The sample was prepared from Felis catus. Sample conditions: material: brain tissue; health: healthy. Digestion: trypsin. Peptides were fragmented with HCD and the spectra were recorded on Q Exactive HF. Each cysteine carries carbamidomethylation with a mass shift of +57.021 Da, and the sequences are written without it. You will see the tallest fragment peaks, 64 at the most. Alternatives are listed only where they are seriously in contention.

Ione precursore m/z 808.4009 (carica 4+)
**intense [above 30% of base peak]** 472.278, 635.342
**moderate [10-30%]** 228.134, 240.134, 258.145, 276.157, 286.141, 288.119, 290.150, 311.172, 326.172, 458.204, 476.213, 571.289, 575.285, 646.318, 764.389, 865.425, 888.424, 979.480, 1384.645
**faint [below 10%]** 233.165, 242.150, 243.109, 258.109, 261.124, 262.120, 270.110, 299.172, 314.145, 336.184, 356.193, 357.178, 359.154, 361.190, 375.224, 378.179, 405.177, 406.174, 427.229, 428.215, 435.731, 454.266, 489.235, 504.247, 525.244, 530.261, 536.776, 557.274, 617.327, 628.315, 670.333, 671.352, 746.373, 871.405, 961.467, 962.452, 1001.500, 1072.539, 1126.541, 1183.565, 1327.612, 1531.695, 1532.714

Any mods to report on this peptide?
No, none.

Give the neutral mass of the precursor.
3229.574 Da, obtained as 4 × (m/z − 1.00728).

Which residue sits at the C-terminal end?
It is lysine (K).

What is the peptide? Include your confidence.
AFAADVANQLATDAVQIFGGSGFNTEYPVEK (99%)

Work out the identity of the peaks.
228.13 -> int(VQ), 242.15 -> int(QL), 243.11 -> int(NQ), 258.11 -> int(AAD), 258.15 -> y2-H2O, 261.12 -> int(YP), 262.12 -> int(FN), 270.11 -> int(ATD-H2O), 276.16 -> y2, 286.14 -> int(ADV), 288.12 -> int(ATD), 290.15 -> b3, 299.17 -> int(AVQ), 314.15 -> int(ANQ), 326.17 -> int(PVE), 356.19 -> int(NQL), 357.18 -> int(AADV), 359.15 -> int(ATDA), 361.19 -> b4, 375.22 -> y3, 405.18 -> int(FAAD), 406.17 -> int(SGFN), 427.23 -> int(ANQL), 454.27 -> y4-H2O, 458.20 -> b5-H2O, 472.28 -> y4, 476.21 -> b5, 489.24 -> int(EYPV), 557.27 -> b6-H2O, 575.29 -> b6, 617.33 -> y5-H2O, 628.32 -> b7-H2O, 635.34 -> y5, 646.32 -> b7, 746.37 -> y6-H2O, 764.39 -> y6, 865.43 -> y7, 871.41 -> b9-NH3, 888.42 -> b9, 961.47 -> y8-H2O, 962.45 -> y8-NH3, 979.48 -> y8, 1001.50 -> b10, 1072.54 -> b11, 1126.54 -> y9, 1183.57 -> y10, 1327.61 -> y12, 1384.65 -> y13, 1531.70 -> y14